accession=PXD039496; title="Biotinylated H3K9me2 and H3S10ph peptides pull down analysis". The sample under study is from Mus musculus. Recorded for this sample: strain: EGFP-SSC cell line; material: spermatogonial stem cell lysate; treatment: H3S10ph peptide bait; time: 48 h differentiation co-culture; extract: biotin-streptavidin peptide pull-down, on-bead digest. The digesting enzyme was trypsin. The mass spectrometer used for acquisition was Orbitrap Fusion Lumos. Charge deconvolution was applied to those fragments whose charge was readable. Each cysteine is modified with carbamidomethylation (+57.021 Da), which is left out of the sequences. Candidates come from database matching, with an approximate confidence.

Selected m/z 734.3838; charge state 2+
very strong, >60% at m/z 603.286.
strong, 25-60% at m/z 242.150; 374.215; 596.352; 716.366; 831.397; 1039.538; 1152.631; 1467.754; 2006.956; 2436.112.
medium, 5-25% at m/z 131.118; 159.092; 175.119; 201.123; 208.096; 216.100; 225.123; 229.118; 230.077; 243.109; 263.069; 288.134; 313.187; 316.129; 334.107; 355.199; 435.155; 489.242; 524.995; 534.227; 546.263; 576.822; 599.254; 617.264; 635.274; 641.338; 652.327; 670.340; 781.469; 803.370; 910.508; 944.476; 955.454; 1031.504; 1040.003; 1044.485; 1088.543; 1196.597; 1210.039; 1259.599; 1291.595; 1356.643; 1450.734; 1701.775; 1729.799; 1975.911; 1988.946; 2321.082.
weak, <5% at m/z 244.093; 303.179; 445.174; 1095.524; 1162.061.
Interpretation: WELEEGKPNPLR
ID confidence: 0.99
Modifications: none; Molecular formula: C66H102N18O20; Share of listed intensity explained: 21%; Bonds covered: 6 of 11; Species: Mus musculus; Neutral mass: 1466.753 Da
Peak assignments:
159.09	imm. W
175.12	y1
288.13	a2
316.13	b2
576.82	y10++
596.35	y5
641.34	y11++
781.47	y7
910.51	y8
1152.63	y10
1467.75	p